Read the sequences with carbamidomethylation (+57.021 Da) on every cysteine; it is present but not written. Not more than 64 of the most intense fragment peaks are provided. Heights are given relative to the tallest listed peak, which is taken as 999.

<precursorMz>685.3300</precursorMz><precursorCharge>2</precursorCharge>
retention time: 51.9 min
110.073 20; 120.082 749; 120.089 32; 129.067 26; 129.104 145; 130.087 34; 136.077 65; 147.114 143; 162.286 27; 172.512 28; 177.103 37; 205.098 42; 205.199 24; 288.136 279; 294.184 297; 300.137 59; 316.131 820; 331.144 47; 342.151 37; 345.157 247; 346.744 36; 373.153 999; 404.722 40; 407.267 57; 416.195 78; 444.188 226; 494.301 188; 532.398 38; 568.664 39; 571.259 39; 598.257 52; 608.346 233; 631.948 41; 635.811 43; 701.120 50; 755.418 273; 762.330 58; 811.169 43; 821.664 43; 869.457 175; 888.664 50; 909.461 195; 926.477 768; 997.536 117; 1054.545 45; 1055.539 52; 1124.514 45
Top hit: (pyro)-QGFGAGNFNSLFK (strong)
Modifications: cyclisation to pyroglutamate on the N-terminus | Elemental formula: C64H88N16O18 | Calculated mass: 1368.6463 Da | Backbone bonds with an ion: 10 of 12 | Protein match: 4-hydroxyphenylpyruvate dioxygenase (HPD, P32754) | Residues: 357-369 | Neutral mass: 1368.645 Da
Interpreted peaks:
  373.153 b4
  316.131 b3
  926.477 y8
  120.082 F immonium
  294.184 y2
  288.136 a3
  755.418 y6
  345.157 a4
  608.346 y5
  444.188 b5
  909.461 y8-NH3
  494.301 y4
  869.457 y7
  129.104 y1-H2O
  147.114 y1
  416.195 a5
  762.330 b8
  407.267 y3
  1054.545 y10
  205.098 internal GF
  177.103 internal GF-CO
  130.087 y1-NH3
  129.067 internal GA

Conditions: The biological material was derived from Homo sapiens. The fragmentation method was HCD.